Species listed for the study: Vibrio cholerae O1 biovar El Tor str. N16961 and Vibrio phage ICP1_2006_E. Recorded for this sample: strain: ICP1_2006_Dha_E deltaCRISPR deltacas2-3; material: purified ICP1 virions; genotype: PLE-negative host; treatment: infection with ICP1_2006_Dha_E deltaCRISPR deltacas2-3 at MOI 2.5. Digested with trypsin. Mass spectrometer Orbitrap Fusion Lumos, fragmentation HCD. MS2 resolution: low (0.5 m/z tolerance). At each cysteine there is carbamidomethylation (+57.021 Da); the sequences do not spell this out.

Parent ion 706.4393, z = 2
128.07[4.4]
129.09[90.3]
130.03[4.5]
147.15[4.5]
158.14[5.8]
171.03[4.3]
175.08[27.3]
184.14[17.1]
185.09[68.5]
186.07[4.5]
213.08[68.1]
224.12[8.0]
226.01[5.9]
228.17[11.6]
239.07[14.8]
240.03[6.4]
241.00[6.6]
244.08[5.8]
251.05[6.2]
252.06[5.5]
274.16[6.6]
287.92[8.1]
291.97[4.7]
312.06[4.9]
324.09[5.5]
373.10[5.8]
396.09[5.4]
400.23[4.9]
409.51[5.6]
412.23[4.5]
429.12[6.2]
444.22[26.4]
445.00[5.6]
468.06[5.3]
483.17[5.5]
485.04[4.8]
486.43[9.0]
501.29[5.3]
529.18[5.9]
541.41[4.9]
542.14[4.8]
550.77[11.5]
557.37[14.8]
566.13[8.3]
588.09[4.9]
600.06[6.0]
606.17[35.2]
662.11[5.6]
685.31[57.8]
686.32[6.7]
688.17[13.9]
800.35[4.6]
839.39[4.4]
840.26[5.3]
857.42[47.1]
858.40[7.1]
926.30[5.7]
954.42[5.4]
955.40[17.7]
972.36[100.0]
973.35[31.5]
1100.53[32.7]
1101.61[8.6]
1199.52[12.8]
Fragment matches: 175.08 (y_1+ +R), 274.16 (y_2+ +V), 373.10 (y_3+ +V), 444.22 (y_4+ +A), 557.37 (y_5+ +I), 685.31 (y_6+ +K), 800.35 (y_7+ +D), 857.42 (y_8+ +G), 972.36 (y_9+ +D), 1100.53 (y_10+ +K), 550.77 (y_10++), 1199.52 (y_11+ +V), 213.08 (b_2+ +VL), 312.06 (b_3+ +V), 158.14 (y_1-NH3+), 839.39 (y_8-H2O+), 954.42 (y_9-H2O+), 955.40 (y_9-NH3+), 185.09 (a_2+), 412.23 (a_4+), 686.32 (y_6+ M+1), 858.40 (y_8+ M+1), 973.35 (y_9+ M+1), 1101.61 (y_10+ M+1)
Assignment: VLVKDGDKIAVVR
Confidence in the match: near certain, 99%
Close rivals: none
Mods: none
Chemical formula: C63H114N18O18
Explained intensity: 61%
Cleavages seen: 11 of 12
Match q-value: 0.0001
Precursor neutral mass: 1410.864 Da
Order not shown by the fragments: V1-L2